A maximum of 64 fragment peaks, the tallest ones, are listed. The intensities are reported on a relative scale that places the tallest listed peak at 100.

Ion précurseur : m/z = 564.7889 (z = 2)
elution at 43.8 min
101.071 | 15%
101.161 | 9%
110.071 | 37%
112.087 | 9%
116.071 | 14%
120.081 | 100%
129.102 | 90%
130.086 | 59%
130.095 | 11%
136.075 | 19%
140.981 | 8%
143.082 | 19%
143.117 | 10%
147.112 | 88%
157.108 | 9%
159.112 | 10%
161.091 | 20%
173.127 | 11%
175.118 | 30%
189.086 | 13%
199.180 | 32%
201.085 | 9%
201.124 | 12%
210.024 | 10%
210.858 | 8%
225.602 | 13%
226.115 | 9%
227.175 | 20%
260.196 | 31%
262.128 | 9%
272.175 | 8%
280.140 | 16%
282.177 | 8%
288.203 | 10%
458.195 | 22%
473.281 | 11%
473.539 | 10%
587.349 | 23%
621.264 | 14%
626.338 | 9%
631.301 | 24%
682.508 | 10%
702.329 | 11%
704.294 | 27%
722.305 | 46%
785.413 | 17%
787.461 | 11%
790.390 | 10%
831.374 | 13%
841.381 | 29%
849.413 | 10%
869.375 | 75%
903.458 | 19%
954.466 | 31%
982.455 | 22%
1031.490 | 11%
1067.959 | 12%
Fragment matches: 112.087 imm(R-NH3), 120.081 imm(F), 129.102 y1-H2O, 130.086 y1-NH3, 136.075 imm(Y), 147.112 y1, 260.196 y2, 458.195 b4, 621.264 b5, 704.294 b6-H2O, 722.305 b6, 841.381 a7, 869.375 b7, 954.466 y8-H2O, 982.455 b8
Plausible peptides:
  RGEDYTFIK [99%]
PTMs: none
Mass error: +1.9 ppm
Intensity explained: 53%
Bond coverage: 5 of 8
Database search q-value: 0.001
Protein: protein-serine/threonine phosphatase (AXG93_3817s1250, A0A176W298)
Location: 205-213
Species: Marchantia polymorpha
Measured neutral mass: 1127.563 Da
Order not fixed by the main ion series: R1-D4

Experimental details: organism=Marchantia polymorpha. Conditions of this sample: run type: fraction series; material: thallus with rhizoids; pooled conditions: Tak-1, Tak-2, Mpfer-1, Mpmri-1; extract: strong cation exchange fractionation; fraction: SCX fraction 8. Proteins were proteolysed with trypsin. Instrument = Q Exactive Plus; fragmentation = HCD.